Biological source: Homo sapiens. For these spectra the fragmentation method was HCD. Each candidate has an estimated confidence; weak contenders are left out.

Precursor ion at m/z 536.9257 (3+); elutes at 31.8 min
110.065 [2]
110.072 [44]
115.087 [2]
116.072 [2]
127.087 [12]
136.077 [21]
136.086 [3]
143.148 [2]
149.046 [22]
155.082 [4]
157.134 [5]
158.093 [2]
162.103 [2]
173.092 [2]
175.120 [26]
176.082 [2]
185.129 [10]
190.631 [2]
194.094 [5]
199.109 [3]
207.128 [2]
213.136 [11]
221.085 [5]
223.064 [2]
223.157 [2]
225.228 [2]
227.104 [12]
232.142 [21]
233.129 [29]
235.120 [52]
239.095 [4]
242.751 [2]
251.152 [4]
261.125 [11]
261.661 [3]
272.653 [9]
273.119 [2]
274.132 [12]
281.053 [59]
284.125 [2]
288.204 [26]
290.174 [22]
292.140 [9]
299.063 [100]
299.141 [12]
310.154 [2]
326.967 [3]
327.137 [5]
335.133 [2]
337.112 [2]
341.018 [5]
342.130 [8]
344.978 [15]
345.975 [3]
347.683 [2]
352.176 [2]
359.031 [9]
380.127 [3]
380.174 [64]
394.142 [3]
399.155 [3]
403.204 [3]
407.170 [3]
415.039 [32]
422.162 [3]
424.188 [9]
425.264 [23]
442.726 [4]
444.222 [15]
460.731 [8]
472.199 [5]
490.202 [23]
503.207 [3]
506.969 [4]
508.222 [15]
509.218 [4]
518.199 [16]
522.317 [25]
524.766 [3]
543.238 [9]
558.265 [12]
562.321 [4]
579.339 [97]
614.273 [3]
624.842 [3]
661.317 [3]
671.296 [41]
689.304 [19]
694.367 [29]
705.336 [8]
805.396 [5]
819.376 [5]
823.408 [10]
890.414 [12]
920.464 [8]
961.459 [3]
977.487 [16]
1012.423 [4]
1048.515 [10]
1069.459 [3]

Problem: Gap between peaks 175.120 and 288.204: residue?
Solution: The interval measures 113.084 and matches leucine or isoleucine (L/I), residue mass 113.084.

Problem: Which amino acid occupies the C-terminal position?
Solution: Arginine (R)

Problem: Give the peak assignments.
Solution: imm(H) (110.07); int. GP-CO (127.09); imm(Y) (136.08); int. GP (155.08); y_1-NH3 (158.09); y_1 (175.12); int. PE-CO (199.11); a_2 (207.13); y_3²⁺ (213.14); int. HL-CO (223.16); int. PE (227.10); int. PY-CO (233.13); b_2 (235.12); int. HL (251.15); int. PY (261.13); y_4²⁺ (261.66); int. GPE (284.13); y_2 (288.20); y_5²⁺ (290.17); int. GPH (292.14); int. YY-CO (299.14); int. YY (327.14); int. PED (342.13); y_6²⁺ (347.68); b_3-H2O (380.17); int. GPED (399.16); y_7-H2O²⁺ (403.20); int. DGPH (407.17); int. PYY (424.19); y_3 (425.26); y_8²⁺ (460.73); y_4 (522.32); y_10²⁺ (524.77); b_4-H2O (543.24); y_5 (579.34); b_5-H2O (614.27); a_6 (661.32); b_6-H2O (671.30); b_6 (689.30); y_6 (694.37); y_7-H2O (805.40); y_7 (823.41); y_8 (920.46); y_9 (977.49); b_9-H2O (1012.42); y_10 (1048.52)

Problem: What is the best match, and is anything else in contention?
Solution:
1. HPYYAGPEDGPHLR | very high, 99%

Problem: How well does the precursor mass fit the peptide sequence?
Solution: Computed m/z 536.9233, giving +4.5 ppm error.

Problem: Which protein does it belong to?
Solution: TBC1 domain family member 25 (TBC1D25, Q3MII6), residues 299 to 312.

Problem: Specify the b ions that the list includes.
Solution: b2 and b6.